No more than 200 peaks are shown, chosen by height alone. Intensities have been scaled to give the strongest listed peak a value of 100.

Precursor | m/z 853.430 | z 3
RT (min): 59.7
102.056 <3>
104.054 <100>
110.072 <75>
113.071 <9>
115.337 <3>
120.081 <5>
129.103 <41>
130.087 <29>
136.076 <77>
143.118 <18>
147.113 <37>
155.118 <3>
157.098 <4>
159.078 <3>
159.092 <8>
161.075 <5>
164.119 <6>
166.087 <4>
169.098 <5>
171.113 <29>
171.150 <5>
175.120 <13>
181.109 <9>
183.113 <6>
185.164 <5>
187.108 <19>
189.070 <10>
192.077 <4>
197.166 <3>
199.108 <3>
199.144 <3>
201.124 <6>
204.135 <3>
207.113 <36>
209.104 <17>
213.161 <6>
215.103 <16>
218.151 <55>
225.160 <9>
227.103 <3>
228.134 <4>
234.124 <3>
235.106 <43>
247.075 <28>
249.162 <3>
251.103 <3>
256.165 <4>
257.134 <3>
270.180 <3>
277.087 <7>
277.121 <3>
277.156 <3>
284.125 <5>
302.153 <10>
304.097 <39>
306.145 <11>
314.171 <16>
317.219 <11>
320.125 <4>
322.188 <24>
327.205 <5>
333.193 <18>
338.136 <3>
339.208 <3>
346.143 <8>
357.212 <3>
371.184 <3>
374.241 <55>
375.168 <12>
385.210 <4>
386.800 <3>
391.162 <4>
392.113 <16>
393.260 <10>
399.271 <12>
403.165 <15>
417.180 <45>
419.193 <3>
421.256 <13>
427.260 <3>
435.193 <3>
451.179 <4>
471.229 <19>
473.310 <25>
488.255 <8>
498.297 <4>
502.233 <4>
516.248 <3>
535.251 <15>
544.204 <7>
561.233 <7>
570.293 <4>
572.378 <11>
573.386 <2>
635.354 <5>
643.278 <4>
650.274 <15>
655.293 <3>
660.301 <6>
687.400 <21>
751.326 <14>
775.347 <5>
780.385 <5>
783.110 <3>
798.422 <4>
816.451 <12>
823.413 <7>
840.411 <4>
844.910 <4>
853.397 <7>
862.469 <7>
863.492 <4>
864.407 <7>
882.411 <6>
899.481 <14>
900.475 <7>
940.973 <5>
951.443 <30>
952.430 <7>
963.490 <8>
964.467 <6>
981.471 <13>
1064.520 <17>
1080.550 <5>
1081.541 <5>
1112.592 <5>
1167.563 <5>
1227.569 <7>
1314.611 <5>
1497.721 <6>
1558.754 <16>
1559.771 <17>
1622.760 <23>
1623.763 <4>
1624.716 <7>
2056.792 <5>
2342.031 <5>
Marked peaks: {"102.056": "immonium E", "104.054": "immonium M", "110.072": "immonium H", "129.103": "y1-H2O", "130.087": "y1-NH3", "136.076": "immonium Y", "143.118": "a2", "147.113": "y1", "157.098": "int VG", "161.075": "int GM-CO", "171.113": "b2", "171.150": "int VV-CO", "181.109": "int AH-CO", "185.164": "int VL-CO", "187.108": "int DV-CO", "189.070": "int GM", "199.108": "int PE-CO", "199.144": "int VV", "201.124": "y2-NH3", "209.104": "int AH", "213.161": "int VL", "215.103": "int DV", "218.151": "y2", "227.103": "int PE", "228.134": "int GVA", "247.075": "int MD", "256.165": "int VVG", "277.087": "int M[+15.9949]E", "284.125": "int PEG", "302.153": "b3", "304.097": "int GMD", "314.171": "int DVV", "317.219": "y3", "322.188": "int LAH", "327.205": "int VGVA", "346.143": "int MDV", "357.212": "y4-NH3", "374.241": "y4", "392.113": "int M[+15.9949]ED", "403.165": "int GMDV", "417.180": "b4", "421.256": "int VLAH", "473.310": "y5", "488.255": "a5", "516.248": "b5", "561.233": "int PEGYN", "572.378": "y6", "573.386": "y6 iso1", "660.301": "int PEGYNV", "687.400": "y7", "816.451": "y8", "899.481": "y9-CH4SO", "963.490": "y9", "1112.592": "y11-CH4SO", "1622.760": "y15", "1623.763": "y15 iso1"}
Candidate: LGMDVVLAHPEGYNVM[+15.9949]EDVVGVAK (confidence 0.99)
Mods: oxidation on M16
Monoisotopic mass: 2557.2556 Da
Matched intensity: 63%
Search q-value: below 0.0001
Measured neutral mass: 2557.268 Da

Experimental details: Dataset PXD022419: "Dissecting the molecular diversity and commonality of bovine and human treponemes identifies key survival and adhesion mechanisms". Protein digestion was performed with trypsin. For these measurements the instrument was Q Exactive.